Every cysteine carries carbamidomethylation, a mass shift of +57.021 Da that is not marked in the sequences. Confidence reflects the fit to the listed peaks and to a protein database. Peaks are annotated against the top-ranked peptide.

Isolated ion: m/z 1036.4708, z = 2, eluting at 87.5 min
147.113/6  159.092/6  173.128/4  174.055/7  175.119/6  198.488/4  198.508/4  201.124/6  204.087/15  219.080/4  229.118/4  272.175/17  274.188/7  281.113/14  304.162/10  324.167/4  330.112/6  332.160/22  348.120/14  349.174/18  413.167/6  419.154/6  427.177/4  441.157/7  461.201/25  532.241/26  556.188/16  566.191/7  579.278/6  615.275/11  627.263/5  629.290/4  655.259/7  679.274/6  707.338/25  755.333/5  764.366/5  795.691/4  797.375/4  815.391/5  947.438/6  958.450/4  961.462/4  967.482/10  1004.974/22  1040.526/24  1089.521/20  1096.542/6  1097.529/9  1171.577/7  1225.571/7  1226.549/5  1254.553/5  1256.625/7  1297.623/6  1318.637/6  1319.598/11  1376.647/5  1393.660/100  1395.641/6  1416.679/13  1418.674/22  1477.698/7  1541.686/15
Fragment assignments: 147.11 (y1 +K); 349.17 (y3 +SD); 579.28 (y5 +MV); 707.34 (y6 +Q); 967.48 (y8 +FI); 1096.54 (y9 +E); 1225.57 (y10 +E); 1393.66 (y12 +PA); 332.16 (b2 +LW(diox)); 461.20 (b3 +E); 532.24 (b4 +A); 679.27 (b5 +M(ox)); 1376.65 (y12-NH3); 797.38 (y14-H2O++); 615.28 (b5-CH4SO); 304.16 (a2); 219.08 (AM(ox) internal); 348.12 (W(diox)E internal); 419.15 (W(diox)EA internal); 566.19 (W(diox)EAM(ox) internal); 159.09 (immonium W)
Best match: LW(diox)EAM(ox)PAEEFIQMVSDK
Match confidence: fairly high, 90%
Not ruled out: -
Mods: dioxidation on W2 and oxidation on M5
Explained intensity: 47%
Order taken from the database: L1-W2, P6-A7, F10-I11, M13-V14, S15-D16

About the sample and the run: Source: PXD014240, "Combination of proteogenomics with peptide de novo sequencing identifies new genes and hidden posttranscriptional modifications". Species: Sordaria macrospora. Recorded for this sample: strain: R19027 (wild type); genotype: wild type; genome: PRJNA391581; material: mycelium; time: 7 days; medium: BMM liquid medium; method: trypsin digestion, pH 8. Peptides were produced with trypsin as the protease.